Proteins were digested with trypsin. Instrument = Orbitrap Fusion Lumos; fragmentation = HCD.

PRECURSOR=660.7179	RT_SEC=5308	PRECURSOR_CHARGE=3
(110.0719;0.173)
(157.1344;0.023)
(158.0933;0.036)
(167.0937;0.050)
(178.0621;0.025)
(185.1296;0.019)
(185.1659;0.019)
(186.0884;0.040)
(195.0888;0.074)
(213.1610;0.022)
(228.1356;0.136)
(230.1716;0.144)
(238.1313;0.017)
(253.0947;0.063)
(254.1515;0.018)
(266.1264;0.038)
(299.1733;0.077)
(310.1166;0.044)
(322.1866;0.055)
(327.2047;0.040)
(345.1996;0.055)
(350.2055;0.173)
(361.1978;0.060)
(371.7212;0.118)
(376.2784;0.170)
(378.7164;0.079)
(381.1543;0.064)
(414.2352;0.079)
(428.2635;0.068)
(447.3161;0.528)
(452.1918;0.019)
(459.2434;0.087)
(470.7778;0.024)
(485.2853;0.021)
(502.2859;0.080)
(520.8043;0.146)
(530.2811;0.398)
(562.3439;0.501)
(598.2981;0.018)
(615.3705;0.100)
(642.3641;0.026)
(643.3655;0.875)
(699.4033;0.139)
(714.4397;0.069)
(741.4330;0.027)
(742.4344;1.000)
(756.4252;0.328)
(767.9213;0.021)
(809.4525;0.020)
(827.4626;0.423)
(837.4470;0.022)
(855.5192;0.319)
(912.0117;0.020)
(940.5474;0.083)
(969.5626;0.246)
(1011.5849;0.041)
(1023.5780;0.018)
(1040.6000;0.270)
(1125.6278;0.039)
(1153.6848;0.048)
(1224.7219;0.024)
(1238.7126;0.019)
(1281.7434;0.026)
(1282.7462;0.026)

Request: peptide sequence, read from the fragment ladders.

With m/z 660.7179 and charge 3+, the precursor has a neutral mass of 1979.132 Da.

We read the y series from the C-terminus, starting from water plus a proton (19.018):
y1 376.2784: +357.2606 = K(+229.16)
y2 447.3161: +71.0377 = A
y3 562.3439: +115.0278 = D
y4 699.4033: +137.0594 = H
y5 756.4252: +57.0219 = G
y6 827.4626: +71.0374 = A
y7 940.5474: +113.0848 = L/I
y8 1011.5849: +71.0375 = A
y9 1125.6278: +114.0429 = N
y10 1238.7126: +113.0848 = L/I
From the last y ion to the intact peptide (MH+): 741.43 = an unresolved gap

Here is the b series, read from the N-terminus and starting from a proton (1.007):
b1 345.1996: +344.1923 = D with the terminal +229.16
b2 459.2434: +114.0438 = N
b3 530.2811: +71.0377 = A
b4 643.3655: +113.0844 = L/I
b5 742.4344: +99.0689 = V
b6 855.5192: +113.0848 = L/I
b7 969.5626: +114.0434 = N
b8 1040.6000: +71.0374 = A
b9 1153.6848: +113.0848 = L/I
b10 1224.7219: +71.0371 = A
b11 1281.7434: +57.0215 = G

With a calculated mass of 1979.121 Da, (tmt)-DNALVLNAIAGHDAK(tmt) is the matched peptide. The masses do not tell L from I, so that choice is not read from the ladders.

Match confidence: 99%
Identified fragments: 110.0719 [immonium H] | 157.1344 [internal AL-CO] | 158.0933 [internal NA-CO] | 167.0937 [internal GH-CO] | 185.1296 [internal AL] | 185.1659 [internal LV-CO] | 186.0884 [internal NA] | 195.0888 [internal GH] | 213.1610 [internal LV] | 228.1356 [internal LN] | 230.1716 [cleaved tag] | 253.0947 [internal HD] | 266.1264 [internal AGH] | 299.1733 [internal NAL] | 310.1166 [internal GHD] | 327.2047 [internal VLN] | 345.1996 [b1] | 350.2055 [y4²⁺] | 376.2784 [y1] | 378.7164 [y5²⁺] | 381.1543 [internal AGHD] | 414.2352 [y6²⁺] | 447.3161 [y2] | 459.2434 [b2] | 470.7778 [y7²⁺] | 502.2859 [a3] | 530.2811 [b3] | 562.3439 [y3] | 615.3705 [a4] | 643.3655 [b4] | 699.4033 [y4] | 714.4397 [a5] | 742.4344 [b5] | 756.4252 [y5] | 809.4525 [y6-H2O] | 827.4626 [y6] | 855.5192 [b6] | 940.5474 [y7] | 969.5626 [b7] | 1011.5849 [y8] | 1023.5780 [b8-NH3] | 1040.6000 [b8] | 1125.6278 [y9] | 1153.6848 [b9] | 1224.7219 [b10] | 1238.7126 [y10] | 1281.7434 [b11] | 1282.7462 [b11 isotope]